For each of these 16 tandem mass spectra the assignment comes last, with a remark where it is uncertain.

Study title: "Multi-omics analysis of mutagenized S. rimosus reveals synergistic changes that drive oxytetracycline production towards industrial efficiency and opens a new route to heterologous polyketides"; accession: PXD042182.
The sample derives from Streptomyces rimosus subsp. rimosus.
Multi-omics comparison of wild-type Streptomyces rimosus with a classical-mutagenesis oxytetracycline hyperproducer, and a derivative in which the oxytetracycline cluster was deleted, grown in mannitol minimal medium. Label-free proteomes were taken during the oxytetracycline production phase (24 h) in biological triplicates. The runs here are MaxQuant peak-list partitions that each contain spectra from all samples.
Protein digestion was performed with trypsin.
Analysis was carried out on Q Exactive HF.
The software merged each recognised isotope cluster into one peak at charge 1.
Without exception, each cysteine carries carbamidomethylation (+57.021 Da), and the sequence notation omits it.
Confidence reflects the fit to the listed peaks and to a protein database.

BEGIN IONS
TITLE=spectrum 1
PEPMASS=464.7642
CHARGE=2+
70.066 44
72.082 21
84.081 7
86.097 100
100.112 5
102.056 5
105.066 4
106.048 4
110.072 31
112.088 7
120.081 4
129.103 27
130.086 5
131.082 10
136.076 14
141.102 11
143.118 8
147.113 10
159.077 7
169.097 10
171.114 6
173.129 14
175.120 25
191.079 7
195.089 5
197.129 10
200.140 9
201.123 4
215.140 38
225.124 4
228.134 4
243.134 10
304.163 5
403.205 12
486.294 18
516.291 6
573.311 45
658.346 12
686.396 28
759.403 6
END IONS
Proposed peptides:
  EILGINNR | 0.99
Formula: C39H69N13O13
Peak labels:
86.097,Imm-L/I
102.056,a1
112.088,Imm-R-NH3
143.118,int(LG-CO)
171.114,int(LG)
175.120,y1
200.140,int(IN-CO)
215.140,a2
225.124,b2-H2O
228.134,int(IN)
243.134,b2
403.205,y3
516.291,y4
573.311,y5
686.396,y6

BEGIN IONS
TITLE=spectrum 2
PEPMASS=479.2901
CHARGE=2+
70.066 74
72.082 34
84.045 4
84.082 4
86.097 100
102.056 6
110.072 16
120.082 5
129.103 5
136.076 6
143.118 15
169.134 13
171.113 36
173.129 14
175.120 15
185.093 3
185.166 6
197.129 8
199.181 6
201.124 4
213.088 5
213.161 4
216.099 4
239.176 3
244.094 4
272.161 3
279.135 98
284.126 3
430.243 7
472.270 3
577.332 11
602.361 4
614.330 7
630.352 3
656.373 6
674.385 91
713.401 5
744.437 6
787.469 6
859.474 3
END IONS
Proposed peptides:
  VALPVTTTR | 0.98
Formula: C42H76N12O13
Peak labels:
70.066,Imm-P
72.082,Imm-V
86.097,Imm-L/I
143.118,a2
169.134,int(PV-CO)
171.113,b2
173.129,int(VT-CO)
175.120,y1
197.129,int(PV)
201.124,int(VT)
577.332,y5
656.373,y6-H2O
674.385,y6
787.469,y7

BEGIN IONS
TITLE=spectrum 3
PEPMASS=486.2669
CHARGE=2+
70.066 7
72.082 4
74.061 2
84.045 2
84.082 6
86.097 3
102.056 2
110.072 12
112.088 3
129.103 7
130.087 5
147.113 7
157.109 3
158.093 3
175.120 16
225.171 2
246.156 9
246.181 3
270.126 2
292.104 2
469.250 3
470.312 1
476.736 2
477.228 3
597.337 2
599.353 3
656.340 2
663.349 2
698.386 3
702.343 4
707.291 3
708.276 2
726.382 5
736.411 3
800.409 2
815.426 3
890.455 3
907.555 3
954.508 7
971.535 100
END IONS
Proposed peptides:
  RLPTEEAR | 0.99
Formula: C40H70N14O14
Peak labels:
70.066,Imm-P
74.061,Imm-T
84.045,Imm-E-H2O
86.097,Imm-L/I
102.056,Imm-E
112.088,Imm-R-NH3
157.109,y1-H2O
158.093,y1-NH3
175.120,y1
246.156,y2
597.337,b5
698.386,a6
702.343,y6
726.382,b6
815.426,y7
971.535,prec

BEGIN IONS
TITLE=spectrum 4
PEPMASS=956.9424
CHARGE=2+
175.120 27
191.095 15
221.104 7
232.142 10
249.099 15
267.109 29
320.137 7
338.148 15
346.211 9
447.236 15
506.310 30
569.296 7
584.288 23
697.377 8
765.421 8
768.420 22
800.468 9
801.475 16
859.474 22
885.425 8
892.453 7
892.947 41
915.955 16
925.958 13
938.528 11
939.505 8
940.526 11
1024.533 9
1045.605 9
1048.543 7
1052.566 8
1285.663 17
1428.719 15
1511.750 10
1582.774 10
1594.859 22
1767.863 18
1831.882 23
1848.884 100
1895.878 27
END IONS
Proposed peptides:
  EHAM[Oxidation]GSTMNGIALHGNTR | 0.80
  EHAMGSTM[Oxidation]NGIALHGNTR | 0.15
The doubt is over which residue is modified.
Peak labels (best match):
175.120,y1
249.099,b2-H2O
267.109,b2
320.137,b3-H2O
338.148,b3
447.236,y4
584.288,y5
697.377,y6
768.420,y7
938.528,y9
1052.566,y10
1428.719,y14
1511.750,y15-CH4SO

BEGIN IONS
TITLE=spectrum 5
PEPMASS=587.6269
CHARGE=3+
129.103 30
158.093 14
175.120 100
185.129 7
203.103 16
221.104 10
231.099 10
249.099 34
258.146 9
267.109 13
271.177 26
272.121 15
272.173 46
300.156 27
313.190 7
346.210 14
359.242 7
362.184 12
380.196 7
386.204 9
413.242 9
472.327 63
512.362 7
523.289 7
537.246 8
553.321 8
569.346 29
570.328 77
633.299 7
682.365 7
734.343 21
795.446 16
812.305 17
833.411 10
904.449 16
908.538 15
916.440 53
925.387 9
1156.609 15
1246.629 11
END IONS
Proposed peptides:
  TENAVTTKPASEEEVR | 0.90
Formula: C72H121N21O30
Peak labels:
158.093,y1-NH3
175.120,y1
203.103,a2
231.099,b2
386.204,y3-NH3
916.440,y8
1246.629,y11

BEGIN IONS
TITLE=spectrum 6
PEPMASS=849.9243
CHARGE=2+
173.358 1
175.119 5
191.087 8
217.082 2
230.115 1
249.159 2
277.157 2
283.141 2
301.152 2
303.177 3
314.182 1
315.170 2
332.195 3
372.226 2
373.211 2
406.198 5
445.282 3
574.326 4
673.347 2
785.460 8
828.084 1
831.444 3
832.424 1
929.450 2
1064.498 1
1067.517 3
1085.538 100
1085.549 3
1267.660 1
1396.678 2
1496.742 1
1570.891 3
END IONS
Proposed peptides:
  GATAVVDPAAEREEAGR | 0.90
Formula: C69H115N23O27
Peak labels:
175.119,y1
230.115,b3
283.141,b4-H2O
301.152,b4
303.177,y3
1067.517,y10-H2O
1085.538,y10
1396.678,b14

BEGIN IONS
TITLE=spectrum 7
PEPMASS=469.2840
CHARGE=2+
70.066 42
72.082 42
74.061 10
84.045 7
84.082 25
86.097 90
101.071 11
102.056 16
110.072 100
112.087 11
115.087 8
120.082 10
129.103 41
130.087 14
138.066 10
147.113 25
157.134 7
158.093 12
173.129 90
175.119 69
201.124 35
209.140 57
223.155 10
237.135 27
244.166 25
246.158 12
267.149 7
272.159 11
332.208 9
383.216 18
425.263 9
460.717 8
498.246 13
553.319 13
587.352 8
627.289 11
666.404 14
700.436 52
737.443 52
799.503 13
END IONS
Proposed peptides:
  TVALQLHR | 0.98
Formula: C41H72N14O11
Peak labels:
72.082,Imm-V
74.061,a1
84.045,Imm-Q-NH3
86.097,Imm-L/I
101.071,Imm-Q
110.072,Imm-H
112.087,Imm-R-NH3
158.093,y1-NH3
173.129,a2
175.119,y1
201.124,b2
244.166,a3
272.159,b3
425.263,y3
553.319,y4
666.404,y5
737.443,y6

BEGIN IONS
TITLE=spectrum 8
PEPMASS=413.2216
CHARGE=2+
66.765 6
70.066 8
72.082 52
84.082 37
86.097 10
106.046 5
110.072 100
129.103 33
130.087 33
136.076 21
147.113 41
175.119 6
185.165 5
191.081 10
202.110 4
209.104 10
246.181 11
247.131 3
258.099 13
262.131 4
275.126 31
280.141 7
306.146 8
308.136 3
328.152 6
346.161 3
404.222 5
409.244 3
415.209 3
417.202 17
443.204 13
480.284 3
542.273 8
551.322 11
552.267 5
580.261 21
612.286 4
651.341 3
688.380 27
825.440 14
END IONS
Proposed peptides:
  HHAAYVK | 0.99
Formula: C38H56N12O9
Peak labels:
72.082,Imm-V
84.082,Imm-K-NH3
110.072,Imm-H
129.103,y1-H2O
130.087,y1-NH3
136.076,Imm-Y
147.113,y1
209.104,b4(2+)
246.181,y2
247.131,a2
275.126,b2
280.141,int(HAA)
306.146,int(AAY)
328.152,b3-H2O
346.161,b3
404.222,prec-H2O(2+)
409.244,y3
417.202,b4
443.204,int(HAAY)
480.284,y4
551.322,y5
552.267,a5
580.261,b5
688.380,y6
825.440,prec

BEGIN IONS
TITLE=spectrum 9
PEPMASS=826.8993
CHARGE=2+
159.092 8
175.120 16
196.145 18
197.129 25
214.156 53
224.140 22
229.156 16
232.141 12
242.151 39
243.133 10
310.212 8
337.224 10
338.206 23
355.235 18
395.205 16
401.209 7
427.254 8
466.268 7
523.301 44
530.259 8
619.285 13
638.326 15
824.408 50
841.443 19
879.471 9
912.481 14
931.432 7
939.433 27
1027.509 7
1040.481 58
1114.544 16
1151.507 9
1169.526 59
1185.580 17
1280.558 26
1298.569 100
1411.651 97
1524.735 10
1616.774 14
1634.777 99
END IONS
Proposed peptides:
  QLIEETDWDKYGR | 0.99
Formula: C73H109N19O25
Peak labels:
159.092,Imm-W
175.120,y1
214.156,a2
224.140,b2-H2O
232.141,y2
242.151,b2
243.133,int(IE)
337.224,b3-H2O
338.206,b3-NH3
355.235,b3
395.205,y3
466.268,b4-H2O
523.301,y4
638.326,y5
824.408,y6
939.433,y7
1040.481,y8
1151.507,y9-H2O
1169.526,y9
1280.558,y10-H2O
1298.569,y10
1411.651,y11
1524.735,y12

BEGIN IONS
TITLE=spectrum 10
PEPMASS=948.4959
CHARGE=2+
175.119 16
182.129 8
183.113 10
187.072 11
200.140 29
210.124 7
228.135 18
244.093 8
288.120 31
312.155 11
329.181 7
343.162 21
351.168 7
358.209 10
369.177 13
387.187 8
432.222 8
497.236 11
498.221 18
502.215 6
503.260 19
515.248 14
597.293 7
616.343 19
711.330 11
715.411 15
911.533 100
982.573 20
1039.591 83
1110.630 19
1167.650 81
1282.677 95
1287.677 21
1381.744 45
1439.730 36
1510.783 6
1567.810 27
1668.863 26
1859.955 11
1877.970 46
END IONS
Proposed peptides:
  QVTGEVDGAGAPVVLAQER | 0.99
Formula: C80H134N24O29
Peak labels:
175.119,y1
187.072,int(GE)
200.140,a2
210.124,b2-H2O
228.135,b2
244.093,int(DGA)
288.120,int(TGE)
312.155,b3-NH3
329.181,b3
343.162,int(VDGA)
369.177,b4-NH3
387.187,int(VTGE)
432.222,y3
497.236,b5-H2O
498.221,b5-NH3
503.260,y4
515.248,b5
597.293,b6-NH3
616.343,y5
711.330,b7-H2O
715.411,y6
911.533,y8
982.573,y9
1039.591,y10
1110.630,y11
1167.650,y12
1282.677,y13
1381.744,y14
1510.783,y15
1567.810,y16
1668.863,y17

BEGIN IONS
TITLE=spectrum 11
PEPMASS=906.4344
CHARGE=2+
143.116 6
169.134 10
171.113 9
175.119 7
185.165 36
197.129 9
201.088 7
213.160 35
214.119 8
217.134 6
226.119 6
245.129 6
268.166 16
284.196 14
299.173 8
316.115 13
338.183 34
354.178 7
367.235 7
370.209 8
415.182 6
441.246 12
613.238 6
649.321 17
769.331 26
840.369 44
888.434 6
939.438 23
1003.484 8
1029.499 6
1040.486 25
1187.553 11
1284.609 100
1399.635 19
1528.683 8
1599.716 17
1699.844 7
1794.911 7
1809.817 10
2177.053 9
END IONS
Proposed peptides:
  IVAEDPFTVAGVCDYR | 0.99
Formula: C80H122N20O26S
Peak labels:
171.113,int(VA)
175.119,y1
185.165,a2
201.088,int(AE)
213.160,b2
217.134,int(PF-CO)
245.129,int(PF)
284.196,b3
316.115,int(AED)
338.183,y2
415.182,int(VAED)
613.238,y4
769.331,y6
840.369,y7
939.438,y8
1040.486,y9
1187.553,y10
1284.609,y11
1399.635,y12
1528.683,y13
1599.716,y14

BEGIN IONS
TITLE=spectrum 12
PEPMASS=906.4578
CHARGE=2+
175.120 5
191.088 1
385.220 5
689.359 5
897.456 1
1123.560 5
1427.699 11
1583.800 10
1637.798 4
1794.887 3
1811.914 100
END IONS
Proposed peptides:
  LDRPPMNALDVATQDR | 0.90
Formula: C75H126N24O26S
Peak labels:
175.120,y1
385.220,b3
689.359,y6
897.456,prec-H2O(2+)
1123.560,b10
1427.699,y13
1583.800,y14
1637.798,b15
1811.914,prec

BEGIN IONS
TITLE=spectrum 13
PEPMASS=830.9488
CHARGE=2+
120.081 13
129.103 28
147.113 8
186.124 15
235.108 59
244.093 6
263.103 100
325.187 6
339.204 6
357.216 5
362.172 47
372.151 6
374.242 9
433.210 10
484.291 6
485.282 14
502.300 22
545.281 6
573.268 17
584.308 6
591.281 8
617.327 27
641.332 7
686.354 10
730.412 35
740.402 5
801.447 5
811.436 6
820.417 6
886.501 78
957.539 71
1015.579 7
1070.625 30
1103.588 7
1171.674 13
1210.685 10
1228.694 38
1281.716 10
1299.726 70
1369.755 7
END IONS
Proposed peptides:
  DFVAGTLAGVLDQQVK | 0.99
Formula: C74H121N19O24
Peak labels:
120.081,Imm-F
129.103,y1-H2O
147.113,y1
235.108,a2
244.093,int(DQ)
263.103,b2
357.216,y3-NH3
362.172,b3
372.151,int(DQQ)
374.242,y3
433.210,b4
484.291,y4-H2O
502.300,y4
573.268,b6-H2O
591.281,b6
617.327,y5
686.354,b7-H2O
730.412,y6
886.501,y8
957.539,y9
1070.625,y10
1171.674,y11
1210.685,y12-H2O
1228.694,y12
1281.716,y13-H2O
1299.726,y13

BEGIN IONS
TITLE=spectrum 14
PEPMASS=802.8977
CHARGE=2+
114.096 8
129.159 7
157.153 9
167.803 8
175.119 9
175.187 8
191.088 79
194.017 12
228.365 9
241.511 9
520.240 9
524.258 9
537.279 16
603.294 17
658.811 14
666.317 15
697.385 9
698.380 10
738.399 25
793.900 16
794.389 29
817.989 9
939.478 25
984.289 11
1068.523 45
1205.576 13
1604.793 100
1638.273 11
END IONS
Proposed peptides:
  TAVQHEQNGTGHAVR | 0.90
Formula: C65H105N25O23
Peak labels:
175.119,y1
537.279,b5
603.294,y11(2+)
658.811,y12-NH3(2+)
666.317,b6
697.385,y7
793.900,prec-H2O(2+)
794.389,b7
939.478,y9
1068.523,y10
1205.576,y11
1604.793,prec

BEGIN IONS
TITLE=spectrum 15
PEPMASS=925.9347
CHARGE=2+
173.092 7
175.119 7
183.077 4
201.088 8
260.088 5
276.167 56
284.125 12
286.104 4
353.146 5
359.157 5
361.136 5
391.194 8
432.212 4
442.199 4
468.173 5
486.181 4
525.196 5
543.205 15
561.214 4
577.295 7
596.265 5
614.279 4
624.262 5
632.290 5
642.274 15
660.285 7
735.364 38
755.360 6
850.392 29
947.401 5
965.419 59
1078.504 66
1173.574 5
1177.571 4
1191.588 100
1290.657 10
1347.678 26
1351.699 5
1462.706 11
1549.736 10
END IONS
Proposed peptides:
  EATSDGVLLDDGTSVDTR | 0.99
Formula: C74H123N21O34
Peak labels:
173.092,a2
175.119,y1
183.077,b2-H2O
201.088,b2
260.088,int(SDG)
276.167,y2
284.125,b3-H2O
359.157,int(SDGV)
361.136,int(TSDG)
391.194,y3
486.181,b5-H2O
543.205,b6-H2O
561.214,b6
577.295,y5
632.290,a7
642.274,b7-H2O
660.285,b7
735.364,y7
755.360,b8-H2O
850.392,y8
947.401,y9-H2O
965.419,y9
1078.504,y10
1173.574,y11-H2O
1191.588,y11
1290.657,y12
1347.678,y13
1462.706,y14
1549.736,y15

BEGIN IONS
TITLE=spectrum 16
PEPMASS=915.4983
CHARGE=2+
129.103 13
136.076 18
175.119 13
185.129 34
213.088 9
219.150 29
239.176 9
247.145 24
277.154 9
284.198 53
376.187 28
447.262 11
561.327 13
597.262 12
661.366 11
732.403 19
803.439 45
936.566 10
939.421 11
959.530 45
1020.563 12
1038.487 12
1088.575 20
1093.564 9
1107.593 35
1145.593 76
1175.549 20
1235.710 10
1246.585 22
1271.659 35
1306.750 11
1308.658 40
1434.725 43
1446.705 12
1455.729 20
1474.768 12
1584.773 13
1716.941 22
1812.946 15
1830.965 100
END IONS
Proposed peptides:
  LAVIYYSSTGTITELAK | 0.90
Formula: C84H136N18O27
Peak labels:
129.103,y1-H2O
136.076,Imm-Y
185.129,b2
284.198,b3
561.327,y5
1020.563,y10
1107.593,y11